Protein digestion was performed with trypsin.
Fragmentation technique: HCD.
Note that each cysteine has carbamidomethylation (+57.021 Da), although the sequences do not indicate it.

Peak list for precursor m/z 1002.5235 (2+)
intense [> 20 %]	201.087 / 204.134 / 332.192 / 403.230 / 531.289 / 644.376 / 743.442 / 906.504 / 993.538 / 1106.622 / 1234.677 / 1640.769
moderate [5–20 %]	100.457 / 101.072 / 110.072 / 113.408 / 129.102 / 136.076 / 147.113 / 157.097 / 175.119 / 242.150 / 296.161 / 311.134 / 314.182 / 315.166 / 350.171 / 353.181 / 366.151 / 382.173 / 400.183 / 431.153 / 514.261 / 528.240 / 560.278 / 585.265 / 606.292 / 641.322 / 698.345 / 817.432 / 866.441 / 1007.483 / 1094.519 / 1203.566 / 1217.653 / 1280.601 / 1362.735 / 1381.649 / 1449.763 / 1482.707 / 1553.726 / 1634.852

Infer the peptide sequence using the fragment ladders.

Neutral precursor mass: 2003.032 Da, from m/z 1002.5235 at charge 2+.

y series, read from the C-terminus, beginning at water plus a proton (19.018):
y1 147.113: +128.095 = K
y2 204.134: +57.021 = G
y3 332.192: +128.058 = Q
y4 403.230: +71.038 = A
y5 531.289: +128.059 = Q
y6 644.376: +113.087 = L/I
y7 743.442: +99.066 = V
y8 906.504: +163.062 = Y
y9 993.538: +87.034 = S
y10 1106.622: +113.084 = L/I
y11 1234.677: +128.055 = Q
y12 1362.735: +128.058 = Q
y13 1449.763: +87.028 = S
Step from the last y ion to MH+: 554.28 = a stretch that the mass alone does not identify

Reading, N- to C-terminus: [554.28 Da]SQQLSYVLQAQGK (unresolved stretches are given as masses). L stands for leucine or isoleucine, which have the same mass.

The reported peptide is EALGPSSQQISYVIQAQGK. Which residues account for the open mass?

- EALGPS: calculated 554.270, observed 554.28
Whole peptide: calculated 2003.032 Da, measured 2003.032.

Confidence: near certain
Peak annotations: 147.11 y1 | 204.13 y2 | 332.19 y3 | 403.23 y4 | 531.29 y5 | 644.38 y6 | 743.44 y7 | 906.50 y8 | 993.54 y9 | 1106.62 y10 | 1234.68 y11 | 1362.74 y12 | 1449.76 y13 | 817.43 y15^2 | 201.09 b2 | 129.10 y1-18 | 314.18 y3-18 | 315.17 y3-17 | 514.26 y5-17 | 1217.65 y11-17 | 296.16 b3-18 | 353.18 b4-18 | 242.15 internal-QI | 350.17 internal-SYV | 400.18 internal-PSSQ | 528.24 internal-PSSQQ | 641.32 internal-PSSQQI | 101.07 imm. Q | 136.08 imm. Y